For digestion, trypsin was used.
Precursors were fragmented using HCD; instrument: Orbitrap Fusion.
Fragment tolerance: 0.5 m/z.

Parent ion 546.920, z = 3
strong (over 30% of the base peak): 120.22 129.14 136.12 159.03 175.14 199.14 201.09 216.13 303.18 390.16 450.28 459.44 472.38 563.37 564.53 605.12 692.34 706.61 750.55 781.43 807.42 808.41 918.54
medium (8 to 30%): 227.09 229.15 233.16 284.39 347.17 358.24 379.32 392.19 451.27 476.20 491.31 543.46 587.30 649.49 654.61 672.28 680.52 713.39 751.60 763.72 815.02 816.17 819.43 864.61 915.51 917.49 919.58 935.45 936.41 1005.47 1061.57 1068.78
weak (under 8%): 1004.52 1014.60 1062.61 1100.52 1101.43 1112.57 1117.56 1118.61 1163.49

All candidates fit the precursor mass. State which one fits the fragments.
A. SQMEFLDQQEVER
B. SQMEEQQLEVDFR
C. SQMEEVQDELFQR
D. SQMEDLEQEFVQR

Answer C: SQMEEVQDELFQR.

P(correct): 0.99
Fragment assignments: imm. F 120.22, y1 175.14, b2 216.13, y2 303.18, b3 347.17, y3 450.28, y3 isotope 451.27, b4 476.20, y4 563.37, b5-H2O 587.30, b5 605.12, y5 692.34, y6 807.42, y6 isotope 808.41, y7-H2O 917.49, y7 935.45, y7 isotope 936.41, y9 1163.49